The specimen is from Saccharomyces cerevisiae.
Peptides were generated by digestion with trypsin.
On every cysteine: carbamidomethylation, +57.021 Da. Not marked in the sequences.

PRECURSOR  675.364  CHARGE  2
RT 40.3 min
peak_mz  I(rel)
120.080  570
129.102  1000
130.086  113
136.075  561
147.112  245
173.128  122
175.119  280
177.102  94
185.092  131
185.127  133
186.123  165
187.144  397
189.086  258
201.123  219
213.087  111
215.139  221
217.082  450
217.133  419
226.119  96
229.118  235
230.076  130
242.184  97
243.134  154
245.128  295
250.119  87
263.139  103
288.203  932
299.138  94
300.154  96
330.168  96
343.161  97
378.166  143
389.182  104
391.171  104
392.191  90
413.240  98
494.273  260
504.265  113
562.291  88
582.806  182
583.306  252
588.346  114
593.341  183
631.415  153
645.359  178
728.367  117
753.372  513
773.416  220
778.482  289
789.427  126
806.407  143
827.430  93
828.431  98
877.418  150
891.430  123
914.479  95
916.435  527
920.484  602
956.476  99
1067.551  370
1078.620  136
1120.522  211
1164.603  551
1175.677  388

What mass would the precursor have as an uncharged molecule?
1348.713 Da, from (m/z − 1.00728) × 2.

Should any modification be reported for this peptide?
Negative.

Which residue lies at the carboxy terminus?
Arginine (R).

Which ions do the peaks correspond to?
Imm-F 120.080, y(1) 175.119, b(2) 186.123, y(2) 288.203, y(9)^2 582.806, y(9)^2 M+1 583.306, y(5) 645.359, y(6) 773.416, y(7) 920.484, y(8) 1067.551, y(9) 1164.603

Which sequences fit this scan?
#1 GKPFFQELDIR	0.99

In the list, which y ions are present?
y1, y2, y5, y6, y7, y8 and y9.

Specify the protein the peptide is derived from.
Sulfite reductase [NADPH] flavoprotein component (MET10, P39692), residues 69 to 79.

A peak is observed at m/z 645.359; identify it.
m/z 645.359 = y(5); the last 5 residues (ELDIR), charge 1+.

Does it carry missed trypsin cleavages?
Zero missed sites.